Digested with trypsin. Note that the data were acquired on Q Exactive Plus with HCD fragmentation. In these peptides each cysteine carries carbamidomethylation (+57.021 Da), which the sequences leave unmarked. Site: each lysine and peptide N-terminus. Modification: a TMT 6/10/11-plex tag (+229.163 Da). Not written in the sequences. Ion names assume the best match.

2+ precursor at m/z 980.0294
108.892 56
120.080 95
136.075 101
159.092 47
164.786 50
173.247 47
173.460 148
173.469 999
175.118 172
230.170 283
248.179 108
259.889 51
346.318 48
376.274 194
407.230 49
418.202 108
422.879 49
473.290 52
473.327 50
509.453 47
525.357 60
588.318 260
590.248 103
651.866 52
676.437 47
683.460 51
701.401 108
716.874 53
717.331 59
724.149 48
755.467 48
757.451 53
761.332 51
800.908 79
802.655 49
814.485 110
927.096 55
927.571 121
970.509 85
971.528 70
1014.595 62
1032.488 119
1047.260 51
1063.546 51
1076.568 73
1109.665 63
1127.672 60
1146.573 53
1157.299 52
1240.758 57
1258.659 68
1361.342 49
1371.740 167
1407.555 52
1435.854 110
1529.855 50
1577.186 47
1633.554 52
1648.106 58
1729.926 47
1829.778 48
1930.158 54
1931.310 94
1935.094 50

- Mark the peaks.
  175.118 -> y1, 230.170 -> intact tag, 418.202 -> y3, 473.290 -> b3, 588.318 -> b4, 590.248 -> y5, 701.401 -> b5, 814.485 -> b6, 927.571 -> b7, 971.528 -> p-17^2, 1014.595 -> b8, 1032.488 -> y9, 1109.665 -> b9-18, 1127.672 -> b9, 1240.758 -> b10, 1258.659 -> y11, 1371.740 -> y12

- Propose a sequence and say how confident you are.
    SGVDIIISIIEGDQDR 0.99

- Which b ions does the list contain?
  b3, b4, b5, b6, b7, b8, b9 and b10.

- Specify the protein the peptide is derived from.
  Exosome complex component MTR3 (MTR3, P0CT46, Chaetomium thermophilum), residues 142 to 157.

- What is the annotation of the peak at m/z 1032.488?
  That's y9 at m/z 1032.488, in other words the last 9 residues (SIIEGDQDR), charge 1+.